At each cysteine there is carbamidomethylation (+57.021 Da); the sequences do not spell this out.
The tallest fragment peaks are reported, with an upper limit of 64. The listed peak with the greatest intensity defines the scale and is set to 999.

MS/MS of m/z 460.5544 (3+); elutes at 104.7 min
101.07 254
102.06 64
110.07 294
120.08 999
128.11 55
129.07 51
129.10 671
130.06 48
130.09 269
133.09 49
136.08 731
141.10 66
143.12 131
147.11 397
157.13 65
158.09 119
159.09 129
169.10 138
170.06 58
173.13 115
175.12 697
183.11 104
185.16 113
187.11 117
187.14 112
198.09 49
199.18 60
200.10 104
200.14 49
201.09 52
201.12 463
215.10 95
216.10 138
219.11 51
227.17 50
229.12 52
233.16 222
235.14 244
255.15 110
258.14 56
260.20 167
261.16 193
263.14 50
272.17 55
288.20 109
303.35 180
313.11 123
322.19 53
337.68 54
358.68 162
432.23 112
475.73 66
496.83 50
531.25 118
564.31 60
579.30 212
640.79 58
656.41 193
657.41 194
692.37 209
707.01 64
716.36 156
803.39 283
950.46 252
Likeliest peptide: VDSQFSHFAWR
Estimated probability: 0.99
Alternative assignments: -
Modifications: none; Precursor mass error: -0.3 ppm; Explained intensity: 38%; Backbone bonds with an ion: 8 of 10; Neutral mass: 1378.641 Da; Order taken from the database: S3-Q4, A9-W10
Fragment ions:
- 101.07: imm(Q)
- 110.07: imm(H)
- 120.08: imm(F)
- 158.09: y(1)-17
- 159.09: imm(W)
- 175.12: y(1)
- 187.11: a(2)
- 215.10: b(2)
- 358.68: y(5)^2
- 432.23: y(3)
- 475.73: y(7)^2
- 531.25: y(8)-17^2
- 579.30: y(4)
- 640.79: y(10)^2
- 716.36: y(5)
- 803.39: y(6)
- 950.46: y(7)

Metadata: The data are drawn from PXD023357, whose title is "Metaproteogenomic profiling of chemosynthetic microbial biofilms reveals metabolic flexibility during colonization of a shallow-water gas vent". The sample: organism: microbial mat metagenome (Epsilon- and Gammaproteobacteria); material: filamentous microbial biofilm; setting: shallow-water marine gas vent, about 3 m depth; extract: total protein, Laemmli buffer and urea, in-gel trypsin digest; method: label-free nanoLC-MS/MS, C18, Q Exactive HF, data-dependent acquisition. Enzyme used for proteolysis: trypsin.